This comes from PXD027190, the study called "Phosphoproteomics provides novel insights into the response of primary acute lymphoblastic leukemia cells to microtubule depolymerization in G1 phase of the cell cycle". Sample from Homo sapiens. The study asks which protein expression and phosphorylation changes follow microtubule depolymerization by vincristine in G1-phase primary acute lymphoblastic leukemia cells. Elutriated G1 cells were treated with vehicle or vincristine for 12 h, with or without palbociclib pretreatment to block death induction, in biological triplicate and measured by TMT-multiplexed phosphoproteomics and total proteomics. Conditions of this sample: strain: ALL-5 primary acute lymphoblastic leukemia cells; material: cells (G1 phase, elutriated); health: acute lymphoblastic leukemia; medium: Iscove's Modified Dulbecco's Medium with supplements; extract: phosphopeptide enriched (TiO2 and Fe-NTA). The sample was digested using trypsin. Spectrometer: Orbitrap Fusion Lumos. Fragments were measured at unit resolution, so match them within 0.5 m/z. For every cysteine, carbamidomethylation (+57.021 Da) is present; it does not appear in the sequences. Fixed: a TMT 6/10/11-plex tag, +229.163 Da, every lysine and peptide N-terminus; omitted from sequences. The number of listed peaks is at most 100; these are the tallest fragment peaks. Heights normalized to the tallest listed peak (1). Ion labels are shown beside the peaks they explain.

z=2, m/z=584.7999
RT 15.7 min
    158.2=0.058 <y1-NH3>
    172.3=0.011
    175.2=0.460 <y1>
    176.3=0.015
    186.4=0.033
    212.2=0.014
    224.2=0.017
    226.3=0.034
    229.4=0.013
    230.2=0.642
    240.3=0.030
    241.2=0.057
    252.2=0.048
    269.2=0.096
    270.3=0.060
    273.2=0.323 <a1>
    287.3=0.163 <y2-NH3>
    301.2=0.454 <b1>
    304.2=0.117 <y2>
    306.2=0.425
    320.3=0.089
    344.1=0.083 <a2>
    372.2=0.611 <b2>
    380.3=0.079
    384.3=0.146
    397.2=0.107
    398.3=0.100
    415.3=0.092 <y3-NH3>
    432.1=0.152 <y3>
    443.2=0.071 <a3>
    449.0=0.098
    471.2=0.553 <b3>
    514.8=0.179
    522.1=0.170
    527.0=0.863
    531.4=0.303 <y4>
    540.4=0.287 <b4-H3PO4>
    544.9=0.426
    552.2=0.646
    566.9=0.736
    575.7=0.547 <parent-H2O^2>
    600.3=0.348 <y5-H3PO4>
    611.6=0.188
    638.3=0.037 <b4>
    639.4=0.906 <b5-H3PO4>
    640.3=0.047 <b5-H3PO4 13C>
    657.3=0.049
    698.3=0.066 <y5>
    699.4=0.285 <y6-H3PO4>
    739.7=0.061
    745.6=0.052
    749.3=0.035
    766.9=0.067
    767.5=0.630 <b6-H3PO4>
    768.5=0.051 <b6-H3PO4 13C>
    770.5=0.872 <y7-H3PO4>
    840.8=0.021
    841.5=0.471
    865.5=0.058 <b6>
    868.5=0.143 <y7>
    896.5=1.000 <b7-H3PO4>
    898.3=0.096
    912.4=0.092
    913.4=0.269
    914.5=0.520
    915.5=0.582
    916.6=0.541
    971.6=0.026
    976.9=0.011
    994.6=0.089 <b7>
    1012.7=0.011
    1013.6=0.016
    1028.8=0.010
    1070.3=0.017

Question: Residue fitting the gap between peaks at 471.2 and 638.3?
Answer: They sit 167.1 apart, and that matches serine (S) with phosphorylation (residue mass 167.0).

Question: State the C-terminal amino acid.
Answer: Arginine, R.

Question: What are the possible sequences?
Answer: AAVS(+79.97)VQER
Chance of being right: 99%

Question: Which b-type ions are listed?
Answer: b1, b2, b3, b4, b6 and b7.

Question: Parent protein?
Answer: Proline and serine-rich protein 2 (PROSER2, Q86WR7), residues 274 to 281.